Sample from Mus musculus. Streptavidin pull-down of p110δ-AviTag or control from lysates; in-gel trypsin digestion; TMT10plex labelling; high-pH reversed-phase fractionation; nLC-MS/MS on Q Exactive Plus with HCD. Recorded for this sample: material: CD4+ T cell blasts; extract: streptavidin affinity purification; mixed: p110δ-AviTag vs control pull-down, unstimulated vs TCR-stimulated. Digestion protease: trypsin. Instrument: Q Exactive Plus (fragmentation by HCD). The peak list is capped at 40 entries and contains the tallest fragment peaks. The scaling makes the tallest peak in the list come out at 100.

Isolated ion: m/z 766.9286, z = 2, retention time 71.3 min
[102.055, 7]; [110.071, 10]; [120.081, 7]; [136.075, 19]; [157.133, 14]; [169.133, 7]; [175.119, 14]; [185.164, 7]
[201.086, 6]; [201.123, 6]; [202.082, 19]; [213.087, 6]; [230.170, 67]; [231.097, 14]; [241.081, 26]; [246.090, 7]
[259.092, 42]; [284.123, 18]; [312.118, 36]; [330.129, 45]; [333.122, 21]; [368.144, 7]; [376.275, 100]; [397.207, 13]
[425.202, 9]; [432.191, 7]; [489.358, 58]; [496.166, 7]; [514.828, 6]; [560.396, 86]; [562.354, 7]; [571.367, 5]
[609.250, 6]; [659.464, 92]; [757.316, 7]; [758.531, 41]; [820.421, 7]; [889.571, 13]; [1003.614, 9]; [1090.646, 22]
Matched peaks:
376.275,y1 +K(tmt)
489.358,y2 +L
560.396,y3 +A
659.464,y4 +V
758.531,y5 +V
889.571,y6 +M
1003.614,y7 +N
1090.646,y8 +S
259.092,b2 +EE
330.129,b3 +A
241.081,b2-H2O
312.118,b3-H2O
425.202,b4-H2O
757.316,b7-H2O
102.055,a1
231.097,a2
201.086,internal EA
201.123,internal IS
202.082,internal SN
246.090,internal NM
333.122,internal SNM
432.191,internal SNMV
230.170,intact tag
Interpretation: EEAISNMVVALK(tmt) (99%)
Monoisotopic mass: 1531.8483 Da
Precursor error: -3.7 ppm
Explained intensity: 82%
Cleavages seen: 10 of 11
Stretches of unproven order: none